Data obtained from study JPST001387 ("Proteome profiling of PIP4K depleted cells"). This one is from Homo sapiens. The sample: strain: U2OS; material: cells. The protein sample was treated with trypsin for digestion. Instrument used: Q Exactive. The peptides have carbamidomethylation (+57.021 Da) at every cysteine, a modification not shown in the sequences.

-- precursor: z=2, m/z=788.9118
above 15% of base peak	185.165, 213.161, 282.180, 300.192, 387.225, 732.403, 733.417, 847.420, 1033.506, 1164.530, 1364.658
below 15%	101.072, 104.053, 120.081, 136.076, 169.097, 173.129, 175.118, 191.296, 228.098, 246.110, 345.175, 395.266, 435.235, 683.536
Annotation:
Imm-M: 104.053
Imm-Y: 136.076
y1: 175.118
a2: 185.165
b2: 213.161
b3-H2O: 282.180
b3: 300.192
b4-H2O: 395.266
y3: 435.235
y6: 732.403
y7: 847.420
y8: 1033.506
y9: 1164.530
y11: 1364.658
Candidates:
  IVSLMWDPVTPYR (0.99)
Molecular formula: C74H113N17O19S; Calculated monoisotopic mass: 1575.8119 Da; Intensity explained: 79%; Cleavages seen: 8 of 12; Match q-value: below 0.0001; From protein: Elongator complex protein 1 (ELP1, O95163); Protein positions: 346-358; Taxon: Homo sapiens